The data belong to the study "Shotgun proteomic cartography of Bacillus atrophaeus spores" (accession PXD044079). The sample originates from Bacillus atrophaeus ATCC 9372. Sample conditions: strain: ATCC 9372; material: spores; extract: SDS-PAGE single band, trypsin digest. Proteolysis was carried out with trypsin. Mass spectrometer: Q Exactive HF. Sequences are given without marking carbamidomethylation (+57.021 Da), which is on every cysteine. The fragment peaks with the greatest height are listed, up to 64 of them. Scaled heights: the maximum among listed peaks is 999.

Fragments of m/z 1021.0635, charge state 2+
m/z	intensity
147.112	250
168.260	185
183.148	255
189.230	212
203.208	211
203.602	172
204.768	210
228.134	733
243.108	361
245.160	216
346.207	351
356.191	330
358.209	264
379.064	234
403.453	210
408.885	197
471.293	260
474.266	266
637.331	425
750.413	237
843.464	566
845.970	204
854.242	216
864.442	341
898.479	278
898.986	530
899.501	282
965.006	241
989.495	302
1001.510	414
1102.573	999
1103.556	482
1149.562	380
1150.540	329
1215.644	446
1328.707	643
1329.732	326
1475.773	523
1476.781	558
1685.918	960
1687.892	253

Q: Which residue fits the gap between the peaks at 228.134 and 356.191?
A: Spacing 128.057 -> glutamine (Q), residue mass 128.059.

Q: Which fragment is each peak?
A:
147.11 y1
228.13 b2
243.11 internal-NQ
346.21 y3
356.19 b3
358.21 internal-PIF
471.29 internal-PIFL
474.27 y4
637.33 y5
750.41 y6
843.46 y14^2+
864.44 y7
898.99 y15-17^2+
1001.51 y8
1102.57 y9
1215.64 y10
1685.92 y14

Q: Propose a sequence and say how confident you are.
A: INQPIFLITHNLYQAQK
Estimated confidence: firm
Other contenders: n/a